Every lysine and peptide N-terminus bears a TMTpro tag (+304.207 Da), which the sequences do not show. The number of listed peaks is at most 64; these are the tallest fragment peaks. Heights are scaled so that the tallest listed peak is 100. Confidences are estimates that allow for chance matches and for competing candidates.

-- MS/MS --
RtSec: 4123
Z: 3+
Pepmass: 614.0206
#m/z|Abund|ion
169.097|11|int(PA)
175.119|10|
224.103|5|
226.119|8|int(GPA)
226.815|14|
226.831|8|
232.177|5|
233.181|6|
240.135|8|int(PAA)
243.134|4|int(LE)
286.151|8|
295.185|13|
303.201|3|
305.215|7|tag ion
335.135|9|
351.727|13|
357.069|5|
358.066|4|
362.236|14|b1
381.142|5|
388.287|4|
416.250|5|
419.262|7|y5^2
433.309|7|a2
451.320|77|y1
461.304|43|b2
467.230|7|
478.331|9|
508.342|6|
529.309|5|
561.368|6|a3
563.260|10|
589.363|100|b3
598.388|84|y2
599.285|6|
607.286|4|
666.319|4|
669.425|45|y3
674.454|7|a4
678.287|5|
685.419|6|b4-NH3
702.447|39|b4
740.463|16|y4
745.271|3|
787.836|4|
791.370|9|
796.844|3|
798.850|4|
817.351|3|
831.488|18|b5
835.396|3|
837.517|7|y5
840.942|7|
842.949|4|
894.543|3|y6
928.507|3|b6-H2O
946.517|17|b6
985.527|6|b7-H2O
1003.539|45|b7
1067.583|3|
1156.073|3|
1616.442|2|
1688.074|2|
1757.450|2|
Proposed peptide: GVQLEDGPAAFK
Confidence in the match: 0.99
Modified residues: only the fixed ones; Molecular formula: C71[13C]14H136N16[15N]4O24; Share of listed intensity explained: 72%; Backbone bonds with an ion: 11 of 11; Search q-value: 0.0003

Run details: Proteolysis was carried out with trypsin. Instrument used: Orbitrap Fusion Lumos.